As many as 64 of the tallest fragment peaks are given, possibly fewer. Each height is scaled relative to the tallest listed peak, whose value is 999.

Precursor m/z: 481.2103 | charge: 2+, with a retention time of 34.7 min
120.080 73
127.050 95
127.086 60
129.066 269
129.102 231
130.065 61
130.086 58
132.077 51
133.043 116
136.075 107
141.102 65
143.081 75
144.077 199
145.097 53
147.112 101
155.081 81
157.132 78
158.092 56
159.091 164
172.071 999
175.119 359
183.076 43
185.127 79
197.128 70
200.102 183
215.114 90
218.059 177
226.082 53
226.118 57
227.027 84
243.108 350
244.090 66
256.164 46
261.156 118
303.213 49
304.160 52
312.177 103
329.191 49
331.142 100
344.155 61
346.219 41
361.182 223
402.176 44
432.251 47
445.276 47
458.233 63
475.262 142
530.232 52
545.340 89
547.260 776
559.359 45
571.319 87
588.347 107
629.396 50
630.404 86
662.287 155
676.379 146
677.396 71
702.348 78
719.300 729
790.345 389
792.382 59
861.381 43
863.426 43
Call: (carb)-GAAGDWGER (very likely, 90%)
Modifications: carbamylation on the N-terminus
Molecular formula: C39H56N14O15
Error: +1.1 ppm
Source protein: Nucleolar and coiled-body phosphoprotein 1 (NOLC1, Q14978)
Organism: Homo sapiens
Neutral mass: 960.406 Da
Peak assignments: 129.07: internal-AG, 143.08: internal-AA, 144.08: a2, 158.09: y1-NH3, 159.09: imm(W), 172.07: b2, 175.12: y1, 200.10: internal-AAG, 215.11: a3, 243.11: b3, 244.09: internal-AGD, 304.16: y2, 344.16: y3-NH3, 361.18: y3, 530.23: y4-NH3, 547.26: y4, 662.29: y5, 790.35: y7, 861.38: y8

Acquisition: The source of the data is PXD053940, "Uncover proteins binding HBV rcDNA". organism=Homo sapiens. Proteins were subjected to digestion with trypsin. Note that the data were acquired on Orbitrap Exploris 480 with HCD fragmentation.